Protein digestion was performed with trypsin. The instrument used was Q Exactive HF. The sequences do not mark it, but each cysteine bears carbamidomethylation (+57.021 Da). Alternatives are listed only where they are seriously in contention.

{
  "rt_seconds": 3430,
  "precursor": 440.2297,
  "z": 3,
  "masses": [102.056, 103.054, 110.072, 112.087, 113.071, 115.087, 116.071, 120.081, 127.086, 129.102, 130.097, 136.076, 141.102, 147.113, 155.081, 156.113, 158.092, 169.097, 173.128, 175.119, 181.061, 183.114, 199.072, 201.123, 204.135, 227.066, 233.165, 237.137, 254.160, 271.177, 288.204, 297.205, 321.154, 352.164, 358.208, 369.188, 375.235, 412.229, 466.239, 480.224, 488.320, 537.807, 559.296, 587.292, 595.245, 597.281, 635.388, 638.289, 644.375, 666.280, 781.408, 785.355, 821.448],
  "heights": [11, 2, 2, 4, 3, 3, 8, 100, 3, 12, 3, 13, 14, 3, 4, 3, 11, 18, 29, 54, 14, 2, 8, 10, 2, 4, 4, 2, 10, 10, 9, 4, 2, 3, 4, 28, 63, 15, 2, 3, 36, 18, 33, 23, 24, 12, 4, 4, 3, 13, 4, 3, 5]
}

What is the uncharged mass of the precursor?
Result 1317.667 Da; calc: (m/z − 1.00728) × 3.

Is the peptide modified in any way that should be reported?
Nope.

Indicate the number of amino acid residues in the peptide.
Residues: 11.

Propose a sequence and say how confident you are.
EDPRDAFISLR
Probability correct: 99%
Alternatives: none

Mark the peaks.
a1 = 102.056; immonium R-17 = 112.087; immonium F = 120.081; y1-17 = 158.092; int(IS-28) = 173.128; y1 = 175.119; int(IS-18) = 183.114; int(IS) = 201.123; b2-18 = 227.066; int(PR) = 254.160; y2-17 = 271.177; y2 = 288.204; y3-17 = 358.208; int(DPR) = 369.188; y3 = 375.235; b4-18 = 480.224; y4 = 488.320; y9^2 = 537.807; int(PRDAF) = 587.292; b5-18 = 595.245; y5 = 635.388; b6-18 = 666.280; y7 = 821.448

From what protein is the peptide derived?
Porphobilinogen deaminase (hemC, A0A1I7NTV0, Hyphomicrobium facile), residues 104 to 114.

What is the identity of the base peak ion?
The ion immonium F accounts for m/z 120.081: the immonium ion of phenylalanine.

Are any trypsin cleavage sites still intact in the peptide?
Yes, 1; the enzyme did not cut after R4.

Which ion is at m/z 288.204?
Identity of m/z 288.204: y2 - the last 2 residues (LR), charge 1+.